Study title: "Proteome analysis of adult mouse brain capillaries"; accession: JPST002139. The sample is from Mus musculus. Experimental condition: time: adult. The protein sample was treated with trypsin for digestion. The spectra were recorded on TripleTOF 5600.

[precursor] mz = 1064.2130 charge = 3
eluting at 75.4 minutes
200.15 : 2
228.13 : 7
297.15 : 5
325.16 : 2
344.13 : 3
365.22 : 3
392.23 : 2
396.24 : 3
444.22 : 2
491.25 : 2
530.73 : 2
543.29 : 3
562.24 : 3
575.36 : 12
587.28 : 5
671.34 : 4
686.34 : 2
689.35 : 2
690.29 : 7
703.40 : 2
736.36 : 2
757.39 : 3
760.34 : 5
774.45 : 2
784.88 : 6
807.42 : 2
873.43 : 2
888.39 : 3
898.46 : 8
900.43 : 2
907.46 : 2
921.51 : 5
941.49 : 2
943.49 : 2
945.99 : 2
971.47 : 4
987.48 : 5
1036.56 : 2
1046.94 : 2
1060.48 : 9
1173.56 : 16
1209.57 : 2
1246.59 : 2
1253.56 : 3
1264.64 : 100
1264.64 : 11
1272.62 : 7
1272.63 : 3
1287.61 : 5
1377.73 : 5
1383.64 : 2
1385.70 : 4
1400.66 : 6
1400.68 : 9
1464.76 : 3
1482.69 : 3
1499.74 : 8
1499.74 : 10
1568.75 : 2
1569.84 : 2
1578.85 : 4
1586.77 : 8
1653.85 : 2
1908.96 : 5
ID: NIPAFQGC[Carbamidomethyl]VWNLVINSIPMDFAQPIAFK [confident, 99%]
Modified residues: carbamidomethylation on C8
Elemental formula: C149H224N36O38S2
Precursor mass error: +0.9 ppm
Backbone bonds with an ion: 18 of 27
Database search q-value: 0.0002
Peak annotations:
| m/z | ion |
|---|---|
| 365.22 | y3 |
| 575.36 | y5 |
| 703.40 | y6 |
| 774.45 | y7 |
| 921.51 | y8 |
| 1036.56 | y9 |
| 1264.64 | y11 |
| 1377.73 | y12 |
| 1464.76 | y13 |
| 228.13 | b2 |
| 543.29 | b5 |
| 671.34 | b6 |
| 888.39 | b8 |
| 987.48 | b9 |
| 1173.56 | b10 |
| 1287.61 | b11 |
| 1400.68 | b12 |
| 1499.74 | b13 |
| 1383.64 | b12-NH3 |
| 1908.96 | b17-H2O |
| 297.15 | AQP internal |
| 344.13 | PMD internal |
| 690.29 | PMDFAQ internal |